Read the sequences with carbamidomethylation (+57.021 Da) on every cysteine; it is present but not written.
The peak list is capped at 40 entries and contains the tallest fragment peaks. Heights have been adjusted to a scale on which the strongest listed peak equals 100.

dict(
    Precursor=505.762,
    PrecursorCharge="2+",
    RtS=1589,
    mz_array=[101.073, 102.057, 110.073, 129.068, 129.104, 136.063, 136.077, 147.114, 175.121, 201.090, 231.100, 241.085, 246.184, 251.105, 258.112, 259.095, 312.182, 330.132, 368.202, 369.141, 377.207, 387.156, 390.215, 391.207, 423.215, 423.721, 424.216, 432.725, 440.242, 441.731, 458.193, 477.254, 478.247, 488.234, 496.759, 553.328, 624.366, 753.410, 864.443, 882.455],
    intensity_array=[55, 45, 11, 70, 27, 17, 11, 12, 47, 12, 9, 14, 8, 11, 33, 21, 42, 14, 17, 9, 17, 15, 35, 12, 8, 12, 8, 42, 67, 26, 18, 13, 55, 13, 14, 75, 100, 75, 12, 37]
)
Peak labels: 175.121: y1 +R, 312.182: y2 +H, 440.242: y3 +Q, 553.328: y4 +I, 624.366: y5 +A, 753.410: y6 +E, 377.207: y6++, 882.455: y7 +E, 441.731: y7++, 477.254: y8++ +A, 129.068: b2 +GA, 258.112: b3 +E, 387.156: b4 +E, 458.193: b5 +A, 423.215: y3-NH3, 368.202: y6-H2O++, 864.443: y7-H2O, 432.725: y7-H2O++, 369.141: b4-H2O, 101.073: a2, 496.759: prec-H2O++, 201.090: int AE, 231.100: int EE-CO, 241.085: int EE-H2O, 259.095: int EE, 330.132: int AEE, 102.057: E immonium, 110.073: H immonium
Proposed sequence: GAEEAIQHR, 99%
PTMs: none | Neutral mass: 1009.509 Da

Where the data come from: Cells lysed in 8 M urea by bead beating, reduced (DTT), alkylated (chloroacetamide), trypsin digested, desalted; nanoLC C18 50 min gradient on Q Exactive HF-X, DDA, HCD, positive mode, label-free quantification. Recorded for this sample: material: bacterial cells; medium: meat simulation medium; time: exponential growth phase. Digest: trypsin. Fragmentation by HCD; spectra measured on Q Exactive HF-X.